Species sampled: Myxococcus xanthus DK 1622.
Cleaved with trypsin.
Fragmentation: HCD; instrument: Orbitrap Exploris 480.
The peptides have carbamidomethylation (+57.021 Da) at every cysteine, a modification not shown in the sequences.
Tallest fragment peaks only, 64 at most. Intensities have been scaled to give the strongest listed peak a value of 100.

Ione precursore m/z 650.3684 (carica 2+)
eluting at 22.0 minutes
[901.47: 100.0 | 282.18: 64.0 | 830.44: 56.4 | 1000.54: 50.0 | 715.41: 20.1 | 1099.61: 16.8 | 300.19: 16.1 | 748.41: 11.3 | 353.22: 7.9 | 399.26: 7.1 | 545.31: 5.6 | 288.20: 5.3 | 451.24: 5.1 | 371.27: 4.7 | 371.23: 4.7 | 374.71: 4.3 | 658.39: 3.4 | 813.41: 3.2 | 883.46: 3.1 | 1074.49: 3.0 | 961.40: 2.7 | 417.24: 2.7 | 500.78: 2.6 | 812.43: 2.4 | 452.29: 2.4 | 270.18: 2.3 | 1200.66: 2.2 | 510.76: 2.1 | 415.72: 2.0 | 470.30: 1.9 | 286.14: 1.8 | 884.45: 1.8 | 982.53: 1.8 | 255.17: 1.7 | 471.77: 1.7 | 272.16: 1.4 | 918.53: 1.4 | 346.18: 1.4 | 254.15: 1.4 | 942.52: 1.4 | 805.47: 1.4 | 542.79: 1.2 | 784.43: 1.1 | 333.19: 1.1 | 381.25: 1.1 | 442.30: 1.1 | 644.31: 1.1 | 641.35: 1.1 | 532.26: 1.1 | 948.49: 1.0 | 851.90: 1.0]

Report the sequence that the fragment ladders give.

Precursor m/z 650.3684 at 2+ works out to 1298.722 Da neutral mass.

Reading from the C-terminal end, the y series starts at water plus a proton (19.018):
y2 288.20: +269.18 = tentatively L/I + R, order unknown
y3 417.24: +129.04 = E
y4 545.31: +128.07 = Q
y5 658.39: +113.08 = L/I
y6 715.41: +57.02 = G
y7 830.44: +115.03 = a gap consistent with D
y8 901.47: +71.03 = A
y9 1000.54: +99.07 = V
y10 1099.61: +99.07 = V
y11 1200.66: +101.05 = T
From the last y ion to the whole peptide (MH+): 99.07 = V

b series read N-terminus first; origin at a proton (1.007):
b ion 300.19: +299.18 = tentatively L/I + W, order unknown
b ion 399.26: +99.07 = V
b ion 470.30: +71.04 = A

Sequence with mass gaps: VTVVA[115.03 Da]GLQE[269.18 Da]. L is written for L/I.

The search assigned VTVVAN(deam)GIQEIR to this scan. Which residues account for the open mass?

115.03 = N(deam) (calculated 115.027)
269.18 = IR (calculated 269.185)
Whole peptide: calculated 1298.719 Da, measured 1298.722.

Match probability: 0.99
Matched peaks: {"901.47": "y8", "282.18": "b3-H2O", "830.44": "y7", "1000.54": "y9", "715.41": "y6", "1099.61": "y10", "300.19": "b3", "399.26": "b4", "545.31": "y4", "288.20": "y2", "451.24": "y8++", "371.23": "int. TVVA", "658.39": "y5", "813.41": "y7-NH3", "883.46": "y8-H2O", "417.24": "y3", "500.78": "y9++", "812.43": "y7-H2O", "452.29": "b5-H2O", "270.18": "int. VVA", "1200.66": "y11", "415.72": "y7++", "470.30": "b5", "286.14": "int. VAN(deam)", "884.45": "y8-NH3", "982.53": "y9-H2O", "381.25": "b4-H2O", "442.30": "a5"}